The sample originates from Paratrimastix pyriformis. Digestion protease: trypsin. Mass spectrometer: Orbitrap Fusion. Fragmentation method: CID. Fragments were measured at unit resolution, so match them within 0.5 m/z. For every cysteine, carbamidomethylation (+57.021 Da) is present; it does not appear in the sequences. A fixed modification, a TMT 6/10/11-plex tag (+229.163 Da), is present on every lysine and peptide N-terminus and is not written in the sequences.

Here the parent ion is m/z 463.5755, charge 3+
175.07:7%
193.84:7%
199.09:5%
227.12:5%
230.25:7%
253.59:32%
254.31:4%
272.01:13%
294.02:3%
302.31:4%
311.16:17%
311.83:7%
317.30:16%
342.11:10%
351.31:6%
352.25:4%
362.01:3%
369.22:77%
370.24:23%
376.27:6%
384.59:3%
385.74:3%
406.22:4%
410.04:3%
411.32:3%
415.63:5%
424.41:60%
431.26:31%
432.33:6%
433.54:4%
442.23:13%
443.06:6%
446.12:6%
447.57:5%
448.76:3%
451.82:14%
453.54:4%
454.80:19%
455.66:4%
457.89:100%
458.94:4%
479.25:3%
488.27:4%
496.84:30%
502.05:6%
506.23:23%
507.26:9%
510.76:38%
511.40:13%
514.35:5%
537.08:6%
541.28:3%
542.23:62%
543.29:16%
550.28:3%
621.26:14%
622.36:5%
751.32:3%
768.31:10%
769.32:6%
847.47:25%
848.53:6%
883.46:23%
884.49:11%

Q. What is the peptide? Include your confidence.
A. SPQPEDHPPR 99%

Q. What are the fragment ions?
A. {"175.07": "y1", "253.59": "y4^2", "272.01": "y2", "311.16": "y5^2", "317.30": "b1", "369.22": "y3", "370.24": "y3 isotope", "424.41": "y7^2", "442.23": "b6^2", "457.89": "precursor-H2O^3", "506.23": "y4", "507.26": "y4 isotope", "510.76": "b7^2", "514.35": "a3", "542.23": "b3", "543.29": "b3 isotope", "621.26": "y5", "768.31": "b5", "769.32": "b5 isotope", "847.47": "y7", "848.53": "y7 isotope", "883.46": "b6", "884.49": "b6 isotope"}

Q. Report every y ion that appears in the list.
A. y1, y2, y3, y4, y5 and y7.

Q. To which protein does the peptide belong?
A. Long chain acyl-CoA synthetase 7 (PAPYR_4319, A0ABQ8UPX8), residues 251 to 260.